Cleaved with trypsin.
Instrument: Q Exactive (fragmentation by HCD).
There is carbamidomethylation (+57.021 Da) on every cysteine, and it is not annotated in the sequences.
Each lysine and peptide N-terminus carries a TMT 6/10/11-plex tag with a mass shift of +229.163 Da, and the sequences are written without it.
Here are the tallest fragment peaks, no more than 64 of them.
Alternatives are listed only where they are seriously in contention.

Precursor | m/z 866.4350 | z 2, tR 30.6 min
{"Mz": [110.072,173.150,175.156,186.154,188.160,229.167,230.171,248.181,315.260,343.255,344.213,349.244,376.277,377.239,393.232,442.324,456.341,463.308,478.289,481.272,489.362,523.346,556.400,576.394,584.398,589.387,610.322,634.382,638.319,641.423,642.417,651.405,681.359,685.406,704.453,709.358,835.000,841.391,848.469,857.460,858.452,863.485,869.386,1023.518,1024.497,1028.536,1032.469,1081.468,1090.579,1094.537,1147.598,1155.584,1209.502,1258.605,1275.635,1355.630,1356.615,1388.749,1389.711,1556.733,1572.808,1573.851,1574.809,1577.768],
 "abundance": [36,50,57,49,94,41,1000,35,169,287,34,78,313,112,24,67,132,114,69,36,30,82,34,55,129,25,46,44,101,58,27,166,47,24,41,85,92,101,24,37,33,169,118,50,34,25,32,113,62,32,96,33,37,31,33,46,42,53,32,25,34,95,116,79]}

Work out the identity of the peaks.
230.171 is cleaved tag, 349.244 is a1+, 376.277 is y1+, 377.239 is b1+, 478.289 is b2+, 523.346 is y2+, 610.322 is a3+, 634.382 is y3-NH3+, 638.319 is b3+, 651.405 is y3+, 681.359 is a4+, 709.358 is b4+, 841.391 is a5+, 863.485 is y5+, 869.386 is b5+, 1023.518 is y6+, 1081.468 is b7+, 1355.630 is y9+

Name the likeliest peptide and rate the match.
FTCACPDQFK, very high, 99%

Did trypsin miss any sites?
No site was missed.